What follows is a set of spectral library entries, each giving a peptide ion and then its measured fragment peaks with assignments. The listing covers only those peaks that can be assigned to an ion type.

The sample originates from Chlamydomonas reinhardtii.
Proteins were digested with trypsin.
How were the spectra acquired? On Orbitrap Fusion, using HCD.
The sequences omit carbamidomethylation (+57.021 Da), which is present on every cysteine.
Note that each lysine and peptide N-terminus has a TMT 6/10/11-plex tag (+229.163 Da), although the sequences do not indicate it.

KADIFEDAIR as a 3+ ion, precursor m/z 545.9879
120.081[24] <Imm-F>
158.093[32] <y1-NH3>
175.119[250] <y1>
230.171[63] <intact tag>
271.177[30] <y2-NH3>
288.201[14] <y2>
294.218[41] <b1²⁺>
329.738[19] <b2²⁺>
342.215[10] <y3-NH3>
359.241[379] <y3>
387.250[644] <b3²⁺>
443.793[82] <b4²⁺>
474.267[77] <y4>
517.328[97] <b5²⁺>
539.986[66] <prec-H2O³⁺>
581.850[123] <b6²⁺>
603.310[31] <y5>
630.356[16] <b7-H2O²⁺>
630.848[13] <b7-NH3²⁺>
639.363[999] <b7²⁺>
674.882[434] <b8²⁺>
731.417[106] <b9²⁺>
750.379[88] <y6>
773.485[16] <b3>
863.465[267] <y7>
978.492[33] <y8>
1049.531[50] <y9>
Match confidence: confident, 99%

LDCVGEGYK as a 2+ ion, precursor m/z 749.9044
136.076[13] <Imm-Y>
230.171[877] <intact tag>
276.066[13] <int DC>
315.260[229] <a1>
343.255[363] <b1>
376.277[383] <y1>
458.283[999] <b2>
539.342[137] <y2>
590.320[115] <a3>
596.363[560] <y3>
618.315[350] <b3>
689.388[181] <a4>
707.402[18] <y4-H2O>
717.384[271] <b4>
725.406[107] <y4>
740.902[202] <prec-H2O²⁺>
764.416[11] <y5-H2O>
774.404[117] <b5>
782.427[523] <y5>
875.455[73] <a6>
881.497[142] <y6>
903.448[260] <b6>
960.469[108] <b7>
1024.501[12] <y7-NH3>
1041.529[308] <y7>
1095.534[28] <a8>
1123.525[25] <b8>
1156.554[20] <y8>
Match confidence: confident, 99%

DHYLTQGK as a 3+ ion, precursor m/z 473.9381
110.072[21] <Imm-H>
136.076[595] <Imm-Y>
217.152[16] <y2²⁺>
230.116[21] <int TQ>
230.171[111] <intact tag>
241.632[116] <b2²⁺>
249.161[23] <int YL-CO>
272.669[38] <y3-NH3²⁺>
277.155[13] <int YL>
281.181[12] <y3²⁺>
323.163[209] <b3²⁺>
331.704[12] <y4²⁺>
345.197[131] <b1>
359.210[10] <y7³⁺>
376.276[137] <y1>
379.705[51] <b4²⁺>
421.222[94] <b5-H2O²⁺>
430.231[18] <b5²⁺>
433.298[525] <y2>
454.262[115] <a2>
464.244[19] <b2-H2O>
467.938[27] <prec-H2O³⁺>
482.257[999] <b2>
543.347[30] <y3-H2O>
544.331[150] <y3-NH3>
561.357[297] <y3>
617.325[112] <a3>
644.393[23] <y4-H2O>
645.319[418] <b3>
662.405[426] <y4>
730.414[22] <a4>
757.474[13] <y5-H2O>
758.400[77] <b4>
775.492[57] <y5>
841.441[53] <b5-H2O>
Match confidence: confident, 99%